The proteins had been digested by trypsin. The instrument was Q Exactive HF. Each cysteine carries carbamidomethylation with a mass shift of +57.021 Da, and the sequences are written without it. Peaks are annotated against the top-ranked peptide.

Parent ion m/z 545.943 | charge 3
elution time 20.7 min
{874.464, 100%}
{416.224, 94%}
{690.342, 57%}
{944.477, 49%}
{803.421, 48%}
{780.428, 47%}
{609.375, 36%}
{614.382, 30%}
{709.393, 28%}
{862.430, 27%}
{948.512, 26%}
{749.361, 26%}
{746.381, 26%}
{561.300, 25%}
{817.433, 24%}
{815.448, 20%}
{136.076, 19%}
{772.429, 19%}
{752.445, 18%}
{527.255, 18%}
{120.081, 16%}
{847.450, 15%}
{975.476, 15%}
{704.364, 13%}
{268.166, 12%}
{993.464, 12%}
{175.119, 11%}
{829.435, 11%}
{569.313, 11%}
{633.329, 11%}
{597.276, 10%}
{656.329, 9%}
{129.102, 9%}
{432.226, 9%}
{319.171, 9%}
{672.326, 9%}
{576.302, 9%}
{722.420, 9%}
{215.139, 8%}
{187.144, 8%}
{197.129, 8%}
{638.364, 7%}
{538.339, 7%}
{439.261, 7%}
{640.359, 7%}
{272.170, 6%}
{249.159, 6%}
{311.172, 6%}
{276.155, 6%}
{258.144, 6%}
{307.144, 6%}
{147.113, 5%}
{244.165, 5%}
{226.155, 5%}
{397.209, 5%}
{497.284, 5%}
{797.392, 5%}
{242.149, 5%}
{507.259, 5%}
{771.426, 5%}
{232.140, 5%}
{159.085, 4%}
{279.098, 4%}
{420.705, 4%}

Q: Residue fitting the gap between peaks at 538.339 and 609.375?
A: A difference of 71.036 is observed; it matches alanine (A), residue mass 71.037.

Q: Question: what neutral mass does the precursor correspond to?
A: Mass (neutral) 1634.807 Da, computed as (m/z − 1.00728) × 3.

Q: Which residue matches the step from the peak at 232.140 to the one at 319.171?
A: Here the gap is 87.031, a match for serine (S) with its residue mass of 87.032.

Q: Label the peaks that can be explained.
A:
imm F 120.081
imm Y 136.076
y(1) 175.119
b(2) 226.155
y(2) 232.140
internal PNV 311.172
y(3) 319.171
y(4) 416.224
b(4) 439.261
y(5)-H2O 527.255
b(5) 538.339
b(6) 609.375
y(7) 749.361
b(7) 772.429
b(9) 944.477

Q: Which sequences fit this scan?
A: KPNVVAYDGFEPSGR
Confidence: 0.99

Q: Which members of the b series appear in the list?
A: b2, b4, b5, b6, b7 and b9.

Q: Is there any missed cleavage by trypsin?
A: None.

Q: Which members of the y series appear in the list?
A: y1, y2, y3, y4 and y7.

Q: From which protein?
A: tyrosine--tRNA ligase (CHLRE_03g145727v5, A0A2K3DVA7), residues 69 to 83.